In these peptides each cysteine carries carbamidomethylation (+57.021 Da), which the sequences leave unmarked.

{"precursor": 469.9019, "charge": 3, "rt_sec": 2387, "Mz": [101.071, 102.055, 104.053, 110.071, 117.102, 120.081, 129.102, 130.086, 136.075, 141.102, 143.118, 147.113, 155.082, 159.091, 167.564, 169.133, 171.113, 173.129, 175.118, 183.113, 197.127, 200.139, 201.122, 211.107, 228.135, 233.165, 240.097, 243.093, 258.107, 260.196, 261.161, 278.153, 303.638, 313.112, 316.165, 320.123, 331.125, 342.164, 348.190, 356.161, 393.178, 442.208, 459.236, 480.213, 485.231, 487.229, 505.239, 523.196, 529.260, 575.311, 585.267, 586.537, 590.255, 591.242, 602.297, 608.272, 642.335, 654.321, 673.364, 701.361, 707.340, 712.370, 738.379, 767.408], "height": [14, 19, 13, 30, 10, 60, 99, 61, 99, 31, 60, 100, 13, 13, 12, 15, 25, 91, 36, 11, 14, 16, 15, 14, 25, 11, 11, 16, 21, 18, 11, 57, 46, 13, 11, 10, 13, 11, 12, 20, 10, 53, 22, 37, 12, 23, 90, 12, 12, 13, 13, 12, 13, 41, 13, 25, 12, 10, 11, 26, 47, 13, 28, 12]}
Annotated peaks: {"101.071": "immonium Q", "104.053": "immonium M", "120.081": "immonium F", "129.102": "y1-H2O", "130.086": "y1-NH3", "147.113": "y1", "480.213": "y4", "487.229": "b4-H2O", "505.239": "b4", "585.267": "b5-NH3", "590.255": "y5-H2O", "591.242": "y5-NH3", "602.297": "b5", "608.272": "y5", "673.364": "a6", "701.361": "b6", "707.340": "y6"}
Sequence: KFNDPVVQADM[+15.9949]K
Confidence in the match: near certain
Molecular formula: C61H98N16O20S
Precursor error: -1.8 ppm
Bond coverage: 6 of 11
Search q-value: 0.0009
Protein: Heat shock 70 kDa protein 1-like (HSPA1L, P34931)
Organism: Homo sapiens

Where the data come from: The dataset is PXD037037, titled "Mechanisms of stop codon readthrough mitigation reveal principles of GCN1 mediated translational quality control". The study covers Caenorhabditis elegans and Homo sapiens. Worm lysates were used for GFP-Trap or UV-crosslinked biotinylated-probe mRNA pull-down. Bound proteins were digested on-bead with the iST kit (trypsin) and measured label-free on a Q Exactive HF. The proteins had been digested by trypsin. For these measurements the instrument was Q Exactive HF and fragmentation was done by HCD.